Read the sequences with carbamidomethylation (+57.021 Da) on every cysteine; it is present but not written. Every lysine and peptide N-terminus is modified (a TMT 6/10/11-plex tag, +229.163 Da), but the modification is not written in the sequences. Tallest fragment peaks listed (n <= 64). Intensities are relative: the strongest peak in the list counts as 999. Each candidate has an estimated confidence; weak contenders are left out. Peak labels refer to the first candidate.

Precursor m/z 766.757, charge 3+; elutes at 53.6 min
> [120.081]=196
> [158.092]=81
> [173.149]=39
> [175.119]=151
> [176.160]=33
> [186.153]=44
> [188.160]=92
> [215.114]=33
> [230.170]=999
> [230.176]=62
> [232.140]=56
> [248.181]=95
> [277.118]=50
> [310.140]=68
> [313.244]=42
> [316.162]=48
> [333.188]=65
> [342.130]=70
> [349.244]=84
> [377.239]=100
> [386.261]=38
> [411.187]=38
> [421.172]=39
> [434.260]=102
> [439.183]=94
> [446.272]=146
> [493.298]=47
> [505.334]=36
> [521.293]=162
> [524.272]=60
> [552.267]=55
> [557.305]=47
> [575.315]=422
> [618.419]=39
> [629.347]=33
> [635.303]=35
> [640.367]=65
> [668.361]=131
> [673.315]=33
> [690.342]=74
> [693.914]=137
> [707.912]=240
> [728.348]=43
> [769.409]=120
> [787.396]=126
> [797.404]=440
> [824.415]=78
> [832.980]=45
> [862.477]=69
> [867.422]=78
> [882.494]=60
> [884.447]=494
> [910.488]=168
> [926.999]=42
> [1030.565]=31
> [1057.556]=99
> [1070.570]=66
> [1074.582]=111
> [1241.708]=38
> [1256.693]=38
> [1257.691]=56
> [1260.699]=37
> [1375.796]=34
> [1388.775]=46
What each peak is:
mz,ion
175.119,y1 +R
232.140,y2 +G
333.188,y3 +T
446.272,y4 +L
575.315,y5 +E
690.342,y6 +D
787.396,y7 +P
884.447,y8 +P
1241.708,y9 +K
1388.775,y10 +F
377.239,b1 +F
434.260,b2 +G
521.293,b3 +S
668.361,b4 +F
797.404,b5 +E
910.488,b6 +I
1057.556,b7 +F
707.912,b8++ +K
862.477,b11++ +PPD
926.999,b12++ +E
158.092,y1-NH3
215.114,y2-NH3
316.162,y3-NH3
557.305,y5-H2O
673.315,y6-NH3
867.422,y8-NH3
349.244,a1
493.298,a3
640.367,a4
769.409,a5
882.494,a6
277.118,internal-FE
310.140,internal-PPD
342.130,internal-PDE
421.172,internal-GSFE
439.183,internal-PPDE
505.334,internal-FK
552.267,internal-PPDEL
618.419,internal-IFK
120.081,Imm-F
230.170,intact tag
Top hit: FGSFEIFKPPDELTGR 0.99
Calculated mass: 2297.2462 Da
Explained intensity: 81%
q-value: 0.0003

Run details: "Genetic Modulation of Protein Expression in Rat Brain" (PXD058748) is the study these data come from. Species sampled: Rattus norvegicus. Experimental condition: material: whole brain. Digestion protease: trypsin. Precursors were fragmented using HCD; instrument: Orbitrap Fusion.